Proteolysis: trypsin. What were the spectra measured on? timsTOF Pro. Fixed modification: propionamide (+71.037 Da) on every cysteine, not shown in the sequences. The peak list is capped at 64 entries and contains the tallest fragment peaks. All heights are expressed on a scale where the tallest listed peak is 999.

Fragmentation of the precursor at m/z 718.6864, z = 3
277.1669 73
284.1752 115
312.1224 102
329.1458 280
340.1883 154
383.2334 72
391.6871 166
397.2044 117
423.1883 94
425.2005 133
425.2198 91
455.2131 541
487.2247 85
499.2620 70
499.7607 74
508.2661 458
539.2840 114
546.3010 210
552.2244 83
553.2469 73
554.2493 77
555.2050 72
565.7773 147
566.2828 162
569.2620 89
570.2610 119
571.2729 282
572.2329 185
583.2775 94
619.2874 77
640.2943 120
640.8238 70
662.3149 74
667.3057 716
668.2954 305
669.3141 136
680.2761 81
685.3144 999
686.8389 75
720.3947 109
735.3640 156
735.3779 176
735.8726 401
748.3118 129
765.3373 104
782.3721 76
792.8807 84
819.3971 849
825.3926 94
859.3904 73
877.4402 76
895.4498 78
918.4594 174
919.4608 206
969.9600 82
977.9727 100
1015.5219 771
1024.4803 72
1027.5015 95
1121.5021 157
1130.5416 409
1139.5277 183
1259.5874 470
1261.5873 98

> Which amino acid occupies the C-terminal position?
K, lysine.

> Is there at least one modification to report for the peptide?
No, there is none to report.

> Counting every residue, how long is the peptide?
A total of 19 residues.

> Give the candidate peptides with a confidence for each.
1) QAEIENPLEDPVTGDYVHK (secure, 99%)

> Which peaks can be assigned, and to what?
685.3144: b6 | 819.3971: y7 | 1015.5219: y9 | 667.3057: b6-H2O | 455.2131: int PLED | 1259.5874: y11 | 508.2661: y9 2+ | 1130.5416: y10 | 668.2954: b6-NH3 | 571.2729: b5 | 329.1458: b3 | 546.3010: y4 | 1139.5277: b10 | 918.4594: y8 | 566.2828: y10 2+ isotope | 1121.5021: b10-H2O | 735.3640: y13 2+ | 340.1883: int PLE | 565.7773: y10 2+ | 425.2005: b4-NH3 | 284.1752: y2 | 765.3373: b7-NH3 | 312.1224: b3-NH3 | 977.9727: y17 2+ | 895.4498: b8 | 554.2493: b5-NH3 | 877.4402: b8-H2O | 782.3721: b7 | 686.8389: y12 2+ | 499.7607: y9-H2O 2+ isotope | 1024.4803: b9 | 383.2334: y3 | 499.2620: y9-H2O 2+

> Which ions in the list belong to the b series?
b3, b5, b6, b7, b8, b9 and b10.

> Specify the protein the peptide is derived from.
V-type proton ATPase 116 kDa subunit a 1 (ATP6V0A1, Q93050), residues 199 to 217.

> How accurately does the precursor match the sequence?
The calculated m/z equals 718.6832; accordingly, the error equals +4.5 ppm.